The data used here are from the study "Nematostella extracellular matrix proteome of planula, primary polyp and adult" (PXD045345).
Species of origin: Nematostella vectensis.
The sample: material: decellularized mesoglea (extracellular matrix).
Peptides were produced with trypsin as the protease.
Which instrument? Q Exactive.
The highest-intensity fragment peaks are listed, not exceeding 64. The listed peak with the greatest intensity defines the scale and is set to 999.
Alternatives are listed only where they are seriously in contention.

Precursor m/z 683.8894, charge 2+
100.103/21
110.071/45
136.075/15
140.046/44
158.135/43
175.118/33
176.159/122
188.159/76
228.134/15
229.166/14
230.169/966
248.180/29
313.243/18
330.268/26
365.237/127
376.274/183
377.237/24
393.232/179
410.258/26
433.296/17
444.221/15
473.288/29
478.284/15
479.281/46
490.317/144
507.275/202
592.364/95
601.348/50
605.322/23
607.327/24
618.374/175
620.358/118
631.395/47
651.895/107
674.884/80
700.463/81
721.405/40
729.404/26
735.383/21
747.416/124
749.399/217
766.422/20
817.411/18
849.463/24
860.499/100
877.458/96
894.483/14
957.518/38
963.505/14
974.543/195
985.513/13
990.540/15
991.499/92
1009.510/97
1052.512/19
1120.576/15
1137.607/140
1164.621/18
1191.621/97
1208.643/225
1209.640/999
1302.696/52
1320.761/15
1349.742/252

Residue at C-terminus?
Lysine (K).

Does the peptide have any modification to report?
Yes, this peptide has a TMT 6/10/11-plex tag on the N-terminus and a TMT 6/10/11-plex tag on K7.

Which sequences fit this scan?
[TMT6plex]-YNLEQNK[TMT6plex]
Estimated confidence: secure, 99%
Could also be: none

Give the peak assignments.
136.075 imm(Y)
230.169 intact tag
365.237 a1
376.274 y1
393.232 b1
473.288 y2-NH3
479.281 a2
490.317 y2
507.275 b2
592.364 a3
601.348 y3-NH3
618.374 y3
620.358 b3
674.884 precursor-H2O(2+)
721.405 a4
729.404 y4-H2O
747.416 y4
749.399 b4
849.463 a5
860.499 y5
877.458 b5
957.518 y6-NH3
963.505 a6
974.543 y6
991.499 b6